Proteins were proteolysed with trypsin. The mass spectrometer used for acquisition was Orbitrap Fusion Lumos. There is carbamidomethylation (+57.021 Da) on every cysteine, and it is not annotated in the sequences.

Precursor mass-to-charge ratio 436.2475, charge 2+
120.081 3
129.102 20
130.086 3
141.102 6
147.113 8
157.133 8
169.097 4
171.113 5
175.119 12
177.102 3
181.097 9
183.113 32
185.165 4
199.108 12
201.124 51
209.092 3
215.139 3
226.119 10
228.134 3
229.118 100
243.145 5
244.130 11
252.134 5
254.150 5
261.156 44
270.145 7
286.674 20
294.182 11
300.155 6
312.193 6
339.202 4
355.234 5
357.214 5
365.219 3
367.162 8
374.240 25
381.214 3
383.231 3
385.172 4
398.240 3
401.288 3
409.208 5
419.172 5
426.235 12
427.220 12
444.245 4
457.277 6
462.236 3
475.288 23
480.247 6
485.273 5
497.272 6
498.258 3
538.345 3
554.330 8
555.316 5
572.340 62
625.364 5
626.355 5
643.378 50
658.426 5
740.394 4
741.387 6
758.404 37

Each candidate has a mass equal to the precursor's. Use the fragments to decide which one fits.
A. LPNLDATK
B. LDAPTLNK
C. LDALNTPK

Best fit: B
Ion matches (b and y): 2 for A, 11 for B and 7 for C.

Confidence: confident
Annotation: 129.102 = y1-H2O+, 130.086 = y1-NH3+, 141.102 = int AP-CO, 147.113 = y1+, 169.097 = int AP, 171.113 = int PT-CO, 181.097 = int PT-H2O, 199.108 = int PT, 201.124 = a2+, 215.139 = int TL, 228.134 = int LN, 229.118 = b2+, 243.145 = y2-H2O+, 244.130 = y2-NH3+, 252.134 = int APT-H2O, 261.156 = y2+, 270.145 = int APT, 286.674 = y5++, 294.182 = int PTL-H2O, 300.155 = b3+, 312.193 = int PTL, 357.214 = y3-NH3+, 374.240 = y3+, 383.231 = int APTL, 385.172 = int DAPT, 426.235 = int PTLN, 457.277 = y4-H2O+, 475.288 = y4+, 480.247 = b5-H2O+, 498.258 = b5+, 554.330 = y5-H2O+, 555.316 = y5-NH3+, 572.340 = y5+, 625.364 = y6-H2O+, 626.355 = y6-NH3+, 643.378 = y6+, 740.394 = y7-H2O+, 758.404 = y7+